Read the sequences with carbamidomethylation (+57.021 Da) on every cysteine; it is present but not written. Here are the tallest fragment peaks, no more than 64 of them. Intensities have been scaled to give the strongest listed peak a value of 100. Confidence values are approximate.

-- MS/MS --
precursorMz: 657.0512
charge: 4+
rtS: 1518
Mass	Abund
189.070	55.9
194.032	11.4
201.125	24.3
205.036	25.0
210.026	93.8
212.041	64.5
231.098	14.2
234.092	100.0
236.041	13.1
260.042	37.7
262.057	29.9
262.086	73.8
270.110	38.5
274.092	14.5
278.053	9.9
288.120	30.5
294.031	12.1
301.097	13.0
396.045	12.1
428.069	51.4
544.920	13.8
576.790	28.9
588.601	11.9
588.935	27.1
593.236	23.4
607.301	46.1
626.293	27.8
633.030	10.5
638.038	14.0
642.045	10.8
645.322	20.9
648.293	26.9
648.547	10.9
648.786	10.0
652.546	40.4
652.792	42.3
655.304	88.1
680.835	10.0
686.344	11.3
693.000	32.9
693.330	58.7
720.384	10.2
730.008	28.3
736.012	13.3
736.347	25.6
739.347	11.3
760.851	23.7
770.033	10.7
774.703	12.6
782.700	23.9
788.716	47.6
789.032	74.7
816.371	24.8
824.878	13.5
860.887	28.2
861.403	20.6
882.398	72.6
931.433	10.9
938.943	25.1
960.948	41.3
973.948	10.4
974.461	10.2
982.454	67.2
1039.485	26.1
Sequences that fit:
* CTGTELSLDQCAHHGTHITCK[+43.0058]R (prob. 80%)
Fragment matches: 607.301 (y4); 720.384 (y5); 576.790 (y9++); 645.322 (y10++); 680.835 (y11++); 760.851 (y12++); 824.878 (y13++); 882.398 (y14++); 588.601 (y14+++); 938.943 (y15++); 626.293 (y15+++); 982.454 (y16++); 655.304 (y16+++); 693.000 (y17+++); 736.012 (y18+++); 788.716 (y20+++); 262.086 (b2); 816.371 (y13-NH3++); 973.948 (y16-NH3++); 301.097 (b3-H2O); 234.092 (a2); 652.546 (precursor-H2O++++); 652.792 (precursor-NH3++++); 201.125 (int. LS); 231.098 (int. TE); 270.110 (int. GTE-H2O); 288.120 (int. GTE); 693.330 (y17+++ M+1); 736.347 (y18+++ M+1)

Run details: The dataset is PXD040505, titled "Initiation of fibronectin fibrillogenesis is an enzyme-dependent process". The sample derives from Homo sapiens. The study asks whether fibronectin fibril formation starts with an enzyme-dependent step before force transmission, namely fibronectin oxidation by lysyl oxidase family members. Mass spectrometry was used to detect oxidation of lysine residues on fibronectin. Proteolysis was carried out with trypsin. Fragmentation by HCD.